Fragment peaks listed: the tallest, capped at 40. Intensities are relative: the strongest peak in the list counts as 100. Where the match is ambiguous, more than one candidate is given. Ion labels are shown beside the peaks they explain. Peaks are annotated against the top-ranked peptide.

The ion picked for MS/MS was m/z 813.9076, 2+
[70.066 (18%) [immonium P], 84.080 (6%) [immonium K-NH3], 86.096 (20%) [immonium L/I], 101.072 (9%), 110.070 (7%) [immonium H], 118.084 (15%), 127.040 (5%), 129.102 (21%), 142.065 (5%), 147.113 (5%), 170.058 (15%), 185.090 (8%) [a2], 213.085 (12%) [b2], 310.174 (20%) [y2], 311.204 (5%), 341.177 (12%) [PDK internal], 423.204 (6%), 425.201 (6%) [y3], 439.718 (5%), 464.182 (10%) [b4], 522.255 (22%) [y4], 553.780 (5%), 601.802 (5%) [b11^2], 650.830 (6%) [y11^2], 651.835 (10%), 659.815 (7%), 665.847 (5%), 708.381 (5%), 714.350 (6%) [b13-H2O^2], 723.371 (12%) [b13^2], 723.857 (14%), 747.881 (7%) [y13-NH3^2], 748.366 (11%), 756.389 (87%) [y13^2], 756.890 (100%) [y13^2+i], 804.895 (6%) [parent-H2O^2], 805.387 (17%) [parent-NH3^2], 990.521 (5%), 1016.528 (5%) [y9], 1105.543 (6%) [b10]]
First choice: DPNHFRPAGLPDKY
Posterior probability: 99%
PTMs: none; Elemental formula: C74H107N21O21; Precursor mass error: +3.4 ppm; Explained intensity: 72%; Bond coverage: 9 of 13; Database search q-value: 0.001; Neutral mass: 1625.801 Da; Order not fixed by the main ion series: R6-L10

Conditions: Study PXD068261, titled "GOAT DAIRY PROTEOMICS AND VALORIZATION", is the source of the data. The sample under study is from Capra hircus. Digestion enzyme: trypsin.